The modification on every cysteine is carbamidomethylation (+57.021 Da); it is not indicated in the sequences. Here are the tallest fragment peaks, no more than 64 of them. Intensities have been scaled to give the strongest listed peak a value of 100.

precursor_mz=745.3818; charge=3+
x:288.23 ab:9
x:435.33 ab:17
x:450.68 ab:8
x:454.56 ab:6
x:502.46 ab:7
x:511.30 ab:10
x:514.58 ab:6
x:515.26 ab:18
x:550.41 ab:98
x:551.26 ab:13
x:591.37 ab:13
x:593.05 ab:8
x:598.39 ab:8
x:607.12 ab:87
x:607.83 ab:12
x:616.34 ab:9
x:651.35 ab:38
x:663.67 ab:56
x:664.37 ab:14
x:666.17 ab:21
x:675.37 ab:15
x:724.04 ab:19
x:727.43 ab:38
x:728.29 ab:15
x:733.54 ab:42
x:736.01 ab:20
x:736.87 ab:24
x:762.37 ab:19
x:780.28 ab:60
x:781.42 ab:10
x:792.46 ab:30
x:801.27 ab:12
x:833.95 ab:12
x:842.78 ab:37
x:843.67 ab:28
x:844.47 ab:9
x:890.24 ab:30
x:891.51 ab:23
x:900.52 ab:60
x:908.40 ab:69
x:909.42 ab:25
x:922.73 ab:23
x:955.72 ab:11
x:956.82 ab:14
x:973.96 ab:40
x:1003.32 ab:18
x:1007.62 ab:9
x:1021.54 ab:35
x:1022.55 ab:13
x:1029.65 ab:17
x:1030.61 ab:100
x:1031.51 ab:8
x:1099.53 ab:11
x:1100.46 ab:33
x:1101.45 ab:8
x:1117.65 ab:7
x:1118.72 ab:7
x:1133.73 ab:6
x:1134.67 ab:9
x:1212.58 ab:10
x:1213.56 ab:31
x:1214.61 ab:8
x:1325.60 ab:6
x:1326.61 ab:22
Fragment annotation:
- 288.23: y2
- 435.33: y3
- 450.68: b8++
- 454.56: y7++
- 511.30: y8++
- 515.26: b9++
- 550.41: y4 or b10++
- 607.12: b11++
- 616.34: b5
- 651.35: y5
- 663.67: b12++
- 762.37: y6-H2O
- 780.28: y6
- 781.42: y6 isotope
- 792.46: b14++
- 801.27: b7
- 833.95: b15-H2O++
- 842.78: b15++
- 900.52: b16++
- 908.40: y7
- 909.42: y7 isotope
- 973.96: b17++
- 1021.54: y8
- 1022.55: y8 isotope
- 1030.61: b18++
- 1100.46: b10
- 1101.45: b10 isotope
- 1117.65: y9-NH3
- 1134.67: y9
- 1213.56: b11
- 1214.61: b11 isotope
- 1326.61: b12
Peptide call: (+43.01)-KSDLEANVEALIQETDFLR (confidence 0.75)

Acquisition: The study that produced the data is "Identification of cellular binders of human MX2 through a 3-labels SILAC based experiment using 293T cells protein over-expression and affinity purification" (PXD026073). The sample comes from Homo sapiens. The sample was digested using trypsin. Acquired on LTQ Orbitrap Velos. Fragment masses are of low resolution, good to about 0.5 m/z.